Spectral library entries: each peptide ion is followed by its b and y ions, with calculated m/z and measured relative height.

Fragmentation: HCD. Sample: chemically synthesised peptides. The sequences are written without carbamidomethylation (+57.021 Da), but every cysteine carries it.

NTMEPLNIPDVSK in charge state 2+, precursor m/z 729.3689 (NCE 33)
147.113 4 y1,
216.098 46 b2,
234.145 12 y2,
333.213 10 y3,
347.138 15 b3,
448.240 3 y4,
476.181 7 b4,
491.782 15 y9^2,
545.293 100 y5,
658.377 11 y6,
772.420 14 y7,
885.504 5 y8,
982.557 67 y9,
1111.599 10 y10,
1242.640 7 y11

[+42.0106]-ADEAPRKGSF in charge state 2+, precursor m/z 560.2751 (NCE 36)
166.086 13 y1,
229.082 44 b2,
253.118 5 y2,
346.198 15 y6^2,
358.124 32 b3,
381.716 24 y7^2,
429.162 3 b4,
434.220 1 b8^2,
438.235 8 y4,
446.238 11 y8^2,
477.736 4 b9^2,
503.751 17 y9^2,
594.336 7 y5,
682.315 1 b6,
691.389 100 y6,
762.426 44 y7,
810.410 3 b7,
867.432 2 b8,
891.468 18 y8,
954.464 1 b9,
1006.495 19 y9

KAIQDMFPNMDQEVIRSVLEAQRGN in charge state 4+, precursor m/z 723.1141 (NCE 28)
133.061 47 y1,
190.082 10 y2,
200.139 5 b2,
313.223 9 b3,
394.206 6 y7^2,
441.282 6 b4,
474.242 8 y4,
545.279 25 y5,
556.309 23 b5,
565.307 9 y10^2,
588.781 8 b10^2,
621.849 25 y11^2,
671.383 36 y12^2,
674.322 40 y6,
686.013 94 y18^3,
687.349 54 b6,
735.036 10 y19^3,
735.905 46 y13^2,
787.406 37 y7,
799.934 51 y14^2,
834.418 100 b7,
857.448 80 y15^2,
922.968 46 y16^2,
979.989 25 y17^2,
1028.516 68 y18^2,
1045.514 18 b9

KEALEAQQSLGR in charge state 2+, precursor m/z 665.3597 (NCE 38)
175.119 16 y1,
232.140 10 y2,
258.145 16 b2,
329.182 16 b3,
345.224 7 y3,
432.257 16 y4,
442.266 7 b4,
493.251 1 b9^2,
560.315 17 y5,
571.309 5 b5,
642.346 3 b6,
688.374 25 y6,
759.411 79 y7,
770.404 2 b7,
888.453 83 y8,
1001.537 50 y9,
1072.575 100 y10,
1201.617 62 y11

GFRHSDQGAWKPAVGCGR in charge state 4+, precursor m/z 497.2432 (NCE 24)
350.662 75 b6^2,
358.679 100 y7^2,
414.691 50 b7^2,
449.193 50 y4,
478.720 50 b9^2,
480.237 25 b13^3,
513.260 25 b14^3,
548.261 50 y5,
571.760 25 b10^2,
579.795 75 y11^2,
635.807 50 b11^2,
643.825 50 y12^2,
716.351 50 y7

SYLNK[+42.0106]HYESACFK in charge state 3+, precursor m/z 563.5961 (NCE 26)
147.113 4 y1,
251.103 14 b2,
294.181 1 y2,
521.227 4 y8^2,
606.279 9 y9^2,
612.281 3 y5,
663.301 30 y10^2,
719.843 100 y11^2,
741.324 4 y6,
785.394 3 b6,
801.375 6 y12^2,
904.387 4 y7,
1041.446 4 y8

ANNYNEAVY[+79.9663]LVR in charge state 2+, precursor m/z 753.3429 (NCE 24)
175.119 19 y1,
186.087 21 b2,
274.187 12 y2,
300.130 31 b3,
387.271 16 y3,
463.194 26 b4,
577.237 10 b5,
603.781 8 y9^2,
630.301 68 y4,
660.803 38 y10^2,
706.279 18 b6,
717.824 8 y11^2,
729.370 48 y5,
777.316 2 b7,
800.407 92 y6,
876.385 8 b8,
929.449 40 y7,
1043.492 100 y8,
1119.414 5 b9,
1206.555 35 y9,
1320.598 10 y10

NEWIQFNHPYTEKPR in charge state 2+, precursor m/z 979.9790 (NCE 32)
175.119 7 y1,
244.093 38 b2,
272.172 29 y2,
400.267 21 y3,
430.172 74 b3,
514.270 2 y8^2,
529.309 6 y4,
543.256 20 b4,
571.291 2 y9^2,
630.357 6 y5,
644.825 4 y10^2,
671.315 4 b5,
708.855 7 y11^2,
765.397 16 y12^2,
793.420 5 y6,
818.383 5 b6,
858.436 18 y13^2,
890.473 100 y7,
922.958 2 y14^2,
932.426 4 b7,
1027.532 27 y8,
1069.485 14 b8,
1141.575 29 y9,
1288.643 30 y10,
1416.702 35 y11,
1529.786 12 y12,
1559.691 2 b12,
1687.786 3 b13

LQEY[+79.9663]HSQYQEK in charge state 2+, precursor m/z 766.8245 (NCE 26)
147.113 28 y1,
242.150 68 b2,
276.155 46 y2,
371.193 29 b3,
404.214 33 y3,
460.217 1 y7^2,
565.221 6 b8^2,
567.277 42 y4,
581.732 27 y8^2,
614.222 33 b4,
629.250 18 b9^2,
646.253 100 y9^2,
693.772 37 b10^2,
695.336 17 y5,
710.282 45 y10^2,
751.281 40 b5,
782.368 67 y6,
838.313 14 b6,
919.427 62 y7,
966.372 37 b7,
1129.435 43 b8,
1162.456 44 y8,
1257.494 46 b9,
1291.499 78 y9,
1386.536 38 b10